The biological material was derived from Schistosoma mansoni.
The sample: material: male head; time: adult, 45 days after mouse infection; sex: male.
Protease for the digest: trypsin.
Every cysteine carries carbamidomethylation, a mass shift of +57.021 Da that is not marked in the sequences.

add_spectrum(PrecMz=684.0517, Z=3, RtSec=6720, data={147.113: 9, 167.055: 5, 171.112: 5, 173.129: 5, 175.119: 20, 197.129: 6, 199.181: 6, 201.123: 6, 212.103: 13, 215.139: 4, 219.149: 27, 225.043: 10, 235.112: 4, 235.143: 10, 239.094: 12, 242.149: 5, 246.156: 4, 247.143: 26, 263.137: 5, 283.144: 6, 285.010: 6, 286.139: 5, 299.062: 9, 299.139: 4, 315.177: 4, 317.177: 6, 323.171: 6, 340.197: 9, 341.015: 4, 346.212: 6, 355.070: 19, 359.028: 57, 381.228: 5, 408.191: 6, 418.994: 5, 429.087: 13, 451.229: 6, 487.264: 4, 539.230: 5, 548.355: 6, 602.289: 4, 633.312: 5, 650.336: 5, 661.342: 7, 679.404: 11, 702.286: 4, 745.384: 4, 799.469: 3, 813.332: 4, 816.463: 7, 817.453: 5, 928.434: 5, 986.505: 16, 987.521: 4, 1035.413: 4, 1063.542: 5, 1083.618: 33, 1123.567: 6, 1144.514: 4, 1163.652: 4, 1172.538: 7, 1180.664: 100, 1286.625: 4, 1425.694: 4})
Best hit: VFVANPNKPPAVHMILFR (0.99)
PTMs: none | Theoretical neutral mass: 2049.1346 Da | Precursor mass error: -0.7 ppm | Explained intensity: 43% | Species: Schistosoma mansoni | Stretches of unproven order: V1-F2, N5-K8, P10-V12, I15-F17
Peaks accounted for:
y_1	175.12
y_4	548.36
y_5	679.40
y_5²⁺	340.20
y_6	816.46
y_9	1083.62
y_10	1180.66
y_14²⁺	817.45
b_2	247.14
b_3	346.21
y_10-NH3	1163.65
a_2	219.15
internal-VA	171.11
internal-NP	212.10